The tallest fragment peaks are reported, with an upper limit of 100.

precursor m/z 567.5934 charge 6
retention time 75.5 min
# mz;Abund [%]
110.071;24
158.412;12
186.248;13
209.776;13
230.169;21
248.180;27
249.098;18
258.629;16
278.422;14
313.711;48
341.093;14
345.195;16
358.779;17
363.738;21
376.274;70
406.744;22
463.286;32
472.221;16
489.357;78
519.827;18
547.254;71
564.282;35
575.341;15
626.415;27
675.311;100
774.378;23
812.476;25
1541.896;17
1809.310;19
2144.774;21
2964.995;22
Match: (tmt)-DSDQVAQS(ph)DGEES(ph)PAAEEQLLGEHIK(tmt) [0.90]
Modified residues: a TMT 6/10/11-plex tag on the N-terminus, phosphorylation on S8, phosphorylation on S13 and a TMT 6/10/11-plex tag on K26
Molecular formula: C130[13C]8H222N34[15N]2O59P2
Calculated monoisotopic mass: 3399.5162 Da
Precursor mass error: +0.2 ppm
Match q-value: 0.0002
From protein: Protein transport protein Sec31A (SEC31A, O94979)
Location: 520-545
Residues the ladder does not order: S2-D3, A6-Q19, G22-E23
Explained peaks: 110.07 imm(H), 230.17 tag ion, 313.71 y3²⁺, 345.20 b1, 376.27 y1, 406.74 y5²⁺, 463.29 y6²⁺, 489.36 y2, 519.83 y7²⁺, 547.25 b3, 575.34 y8-NH3²⁺, 626.42 y3, 675.31 b4, 774.38 b5, 812.48 y5

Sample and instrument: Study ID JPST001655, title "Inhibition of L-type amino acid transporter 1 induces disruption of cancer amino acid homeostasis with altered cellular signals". This sample is of Homo sapiens origin. Conditions of this sample: material: biliary tract cancer cells; strain: KKU-100; time: 30 min; extract: Fe(III)-IMAC phosphopeptide enrichment. Digest: trypsin. Acquisition instrument: Q Exactive.